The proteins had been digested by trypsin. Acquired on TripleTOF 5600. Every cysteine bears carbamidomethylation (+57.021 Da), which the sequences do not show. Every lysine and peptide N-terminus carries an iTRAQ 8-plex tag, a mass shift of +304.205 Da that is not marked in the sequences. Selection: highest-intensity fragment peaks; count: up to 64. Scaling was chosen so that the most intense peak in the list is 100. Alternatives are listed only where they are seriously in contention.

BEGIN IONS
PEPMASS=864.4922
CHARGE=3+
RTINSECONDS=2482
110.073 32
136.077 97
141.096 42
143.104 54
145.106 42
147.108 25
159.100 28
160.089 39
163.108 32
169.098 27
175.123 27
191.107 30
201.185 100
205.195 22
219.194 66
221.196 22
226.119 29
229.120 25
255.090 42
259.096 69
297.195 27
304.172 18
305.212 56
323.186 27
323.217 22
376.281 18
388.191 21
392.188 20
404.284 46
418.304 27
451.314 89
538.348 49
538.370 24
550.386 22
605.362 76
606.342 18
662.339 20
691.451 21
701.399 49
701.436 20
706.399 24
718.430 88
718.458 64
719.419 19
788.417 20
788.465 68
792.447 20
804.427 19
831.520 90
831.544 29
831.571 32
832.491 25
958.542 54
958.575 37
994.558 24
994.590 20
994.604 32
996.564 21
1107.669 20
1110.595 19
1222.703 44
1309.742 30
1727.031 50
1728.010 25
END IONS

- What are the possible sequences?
  1. VSNIIYLDSPAGVGLSYSK: 0.99

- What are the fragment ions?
  y1 = 451.314, y2 = 538.348, y6 = 958.542, b1 = 404.284, b3 = 605.362, b4 = 718.430, b5 = 831.520, b6 = 994.590, b7 = 1107.669, b8 = 1222.703, b9 = 1309.742, a1 = 376.281, int. PAG = 226.119, immonium Y = 136.077, intact tag = 305.212

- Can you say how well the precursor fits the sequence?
  The calculated m/z comes out at 864.4895, for an error of +3.1 ppm.

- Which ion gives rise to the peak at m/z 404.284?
  m/z 404.284 is identified as b1, representing the first residue (V), charge 1+.

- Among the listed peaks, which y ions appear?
  y1, y2 and y6.

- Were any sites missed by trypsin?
  None were missed.